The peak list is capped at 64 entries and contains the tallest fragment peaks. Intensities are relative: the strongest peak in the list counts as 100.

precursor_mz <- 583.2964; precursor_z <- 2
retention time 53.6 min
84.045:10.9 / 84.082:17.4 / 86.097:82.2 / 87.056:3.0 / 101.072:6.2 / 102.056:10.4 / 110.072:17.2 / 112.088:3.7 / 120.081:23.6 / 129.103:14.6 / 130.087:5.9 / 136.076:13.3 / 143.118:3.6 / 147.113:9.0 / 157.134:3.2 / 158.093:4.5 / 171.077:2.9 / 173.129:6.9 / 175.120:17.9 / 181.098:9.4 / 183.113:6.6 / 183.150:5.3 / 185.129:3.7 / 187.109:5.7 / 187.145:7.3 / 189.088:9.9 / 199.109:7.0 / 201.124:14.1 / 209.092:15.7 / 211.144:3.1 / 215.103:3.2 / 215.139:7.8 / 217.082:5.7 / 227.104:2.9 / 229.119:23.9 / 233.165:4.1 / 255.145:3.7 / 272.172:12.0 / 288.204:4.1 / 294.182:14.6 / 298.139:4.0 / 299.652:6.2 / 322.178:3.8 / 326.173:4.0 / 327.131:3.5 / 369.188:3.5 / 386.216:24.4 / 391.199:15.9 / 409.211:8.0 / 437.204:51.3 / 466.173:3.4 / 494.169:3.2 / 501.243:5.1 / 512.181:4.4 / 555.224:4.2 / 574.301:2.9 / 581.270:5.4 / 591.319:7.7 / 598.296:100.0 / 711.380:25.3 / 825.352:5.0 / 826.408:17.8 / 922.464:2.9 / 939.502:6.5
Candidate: EPLDLPDNPR - 99%
Modifications: none | Calculated mass: 1164.5775 Da | Precursor error: +0.6 ppm | Protein match: Charged multivesicular body protein 7 (CHMP7, Q8WUX9) | Species: Homo sapiens | Residues whose order the peaks leave open: E1-P2
Peak assignments: immonium E-H2O 84.045, immonium L/I 86.097, immonium N 87.056, a1 102.056, immonium R-NH3 112.088, y1-NH3 158.093, y1 175.120, internal-PL-CO 183.150, a2 199.109, internal-LD-CO 201.124, b2-H2O 209.092, internal-PL 211.144, b2 227.104, internal-LD 229.119, y2-NH3 255.145, y2 272.172, y5++ 299.652, b3-H2O 322.178, internal-PLD 326.173, internal-PDN 327.131, y3-NH3 369.188, y3 386.216, b4-H2O 437.204, y4 501.243, y5-NH3 581.270, y5 598.296, y6 711.380, y7 826.408, y8-NH3 922.464

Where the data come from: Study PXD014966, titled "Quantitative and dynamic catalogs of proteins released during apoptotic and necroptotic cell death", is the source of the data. The sample analysed here came from Homo sapiens. Sample details: time: 7 h; method: label-free. The digest was prepared with trypsin. Tandem mass spectra were obtained by HCD.